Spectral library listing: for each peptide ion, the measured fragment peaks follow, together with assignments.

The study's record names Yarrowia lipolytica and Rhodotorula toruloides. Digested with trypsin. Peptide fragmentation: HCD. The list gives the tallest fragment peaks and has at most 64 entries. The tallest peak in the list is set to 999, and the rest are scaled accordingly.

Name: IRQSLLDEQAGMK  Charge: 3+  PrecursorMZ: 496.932
120.080 <35>
129.102 <32> = y1-H2O
130.086 <30> = y1-NH3
147.112 <74> = y1
173.128 <26> = int SL-CO
187.144 <34>
201.123 <21> = int SL
217.082 <30> = int DE-CO
228.133 <20>
229.118 <47> = int LD
229.147 <54>
234.140 <40> = b4-H2O 2+
242.653 <37>
243.145 <34> = b4 2+
245.076 <49> = int DE
253.165 <25> = b2-NH3
270.192 <37> = b2
276.684 <68>
277.177 <28>
278.153 <34> = y2
285.690 <312>
290.681 <50> = b5-H2O 2+
299.687 <67> = b5 2+
335.175 <124> = y3
342.232 <101>
347.225 <23> = b6-H2O 2+
356.228 <18> = b6 2+
373.135 <19> = int DEQ
389.674 <22> = y7 2+
398.251 <37> = b3
406.212 <168> = y4
413.743 <35> = b7 2+
446.216 <38> = y8 2+
457.289 <36> = a4
467.273 <71> = b4-H2O
485.283 <321> = b4
487.771 <20>
501.193 <27>
516.260 <25>
517.243 <60> = y5-NH3
534.271 <144> = y5
563.305 <21>
564.306 <26>
568.358 <45>
570.372 <165> = a5
580.356 <37> = b5-H2O
581.343 <20> = b5-NH3
598.368 <999> = b5
645.303 <60> = y6-H2O
663.313 <283> = y6
683.456 <45> = a6
711.450 <174> = b6
713.394 <32>
760.328 <73> = y7-H2O
761.315 <27> = y7-NH3
764.422 <46>
765.426 <50>
778.341 <996> = y7
826.478 <120> = b7
873.413 <34> = y8-H2O
878.464 <20>
879.463 <30>
891.423 <312> = y8
955.521 <29> = b8
Estimated probability: 99%

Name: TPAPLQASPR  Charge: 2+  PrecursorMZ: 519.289
110.071 <13>
127.085 <16>
129.101 <14>
131.080 <20> = int AS-CO
136.074 <14>
141.101 <49> = int PA-CO
147.112 <12>
148.221 <38>
153.102 <11>
155.081 <14>
158.091 <10> = y1-NH3
159.075 <14> = int AS
169.096 <79> = int PA
171.111 <166> = a2
175.118 <30> = y1
181.095 <11> = b2-H2O
183.148 <48> = int PL-CO
196.106 <11>
198.057 <20>
199.106 <271> = b2
208.107 <12>
211.143 <34> = int PL
221.127 <12>
226.117 <11>
252.133 <68> = b3-H2O
255.143 <14> = y2-NH3
262.138 <15>
270.143 <278> = b3
272.171 <33> = y2
302.144 <25>
319.171 <77>
336.195 <13> = y6 2+
339.201 <29> = a4
359.202 <48> = y3
367.195 <12> = b4
376.208 <18> = y7-NH3 2+
384.720 <510> = y7 2+
402.711 <11>
410.237 <19> = int APLQ
411.219 <29>
411.720 <79>
420.239 <230> = y8 2+
430.240 <109> = y4
468.765 <263> = y9 2+
480.280 <14> = b5
487.259 <12>
497.279 <27>
502.225 <17>
510.282 <48> = p-H2O 2+
522.254 <38>
546.323 <10>
558.298 <178> = y5
635.335 <16>
671.382 <129> = y6
725.382 <13>
751.423 <10>
759.435 <33>
768.434 <999> = y7
821.453 <12> = y8-H2O
822.431 <37>
839.287 <12>
839.471 <399> = y8
878.421 <19>
936.525 <49> = y9
Estimated probability: 99%